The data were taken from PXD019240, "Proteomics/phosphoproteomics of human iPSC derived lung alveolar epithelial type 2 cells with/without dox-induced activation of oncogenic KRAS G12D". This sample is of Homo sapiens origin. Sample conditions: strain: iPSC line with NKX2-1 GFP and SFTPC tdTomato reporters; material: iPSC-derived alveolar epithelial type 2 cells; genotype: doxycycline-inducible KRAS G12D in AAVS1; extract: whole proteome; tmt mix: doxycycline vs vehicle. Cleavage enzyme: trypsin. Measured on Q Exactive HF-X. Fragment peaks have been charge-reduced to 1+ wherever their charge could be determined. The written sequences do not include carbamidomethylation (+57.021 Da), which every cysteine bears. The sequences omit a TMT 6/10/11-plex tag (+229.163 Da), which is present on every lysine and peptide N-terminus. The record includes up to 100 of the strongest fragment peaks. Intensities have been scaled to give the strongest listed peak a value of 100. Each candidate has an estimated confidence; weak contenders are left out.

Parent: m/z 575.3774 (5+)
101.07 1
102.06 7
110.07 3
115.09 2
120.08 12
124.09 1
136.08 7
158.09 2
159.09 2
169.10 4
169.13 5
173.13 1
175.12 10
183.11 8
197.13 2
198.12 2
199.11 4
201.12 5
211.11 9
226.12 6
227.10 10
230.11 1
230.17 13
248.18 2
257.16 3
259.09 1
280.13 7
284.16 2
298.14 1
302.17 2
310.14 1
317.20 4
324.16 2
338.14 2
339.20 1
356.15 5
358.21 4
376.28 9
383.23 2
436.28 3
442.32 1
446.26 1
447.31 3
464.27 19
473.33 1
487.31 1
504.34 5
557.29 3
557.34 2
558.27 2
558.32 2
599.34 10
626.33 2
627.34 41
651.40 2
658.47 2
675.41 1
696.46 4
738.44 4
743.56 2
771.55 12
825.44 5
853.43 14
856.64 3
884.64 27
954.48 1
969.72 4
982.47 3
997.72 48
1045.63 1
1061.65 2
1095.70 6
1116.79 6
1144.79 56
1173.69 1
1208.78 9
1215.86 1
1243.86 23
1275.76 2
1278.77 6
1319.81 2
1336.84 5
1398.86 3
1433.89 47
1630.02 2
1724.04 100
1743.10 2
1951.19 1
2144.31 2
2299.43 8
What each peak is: 101.07 [immonium Q], 120.08 [immonium F], 169.13 [internal-VP-CO], 197.13 [internal-VP], 198.12 [internal-PQ-CO], 226.12 [internal-PQ], 230.17 [cleaved tag], 339.20 [internal-PQL], 376.28 [y1+], 487.31 [y2-NH3+], 504.34 [y2+], 651.40 [y3+], 658.47 [b2+], 696.46 [internal-PQLK], 738.44 [y4+], 743.56 [a3+], 771.55 [b3+], 856.64 [a4+], 884.64 [b4+], 969.72 [a5+], 997.72 [b5+], 1095.70 [y5+], 1116.79 [a6+], 1144.79 [b6+], 1208.78 [y6+], 1215.86 [a7+], 1243.86 [b7+], 1319.81 [y7-NH3+], 1336.84 [y7+], 1433.89 [y8+], 1630.02 [y10+]
Candidate: KAIIIFVPVPQLKSFQK [99%]
Modifications: only the fixed ones
Molecular formula: C128[13C]16H238N26[15N]4O29
Mass error: +0.6 ppm
Cleavages seen: 14 of 16
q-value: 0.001
Protein: Small ribosomal subunit protein eS7 (RPS7, P62081)
Residues: 58-74
Order taken from the database: K1-A2, P8-V9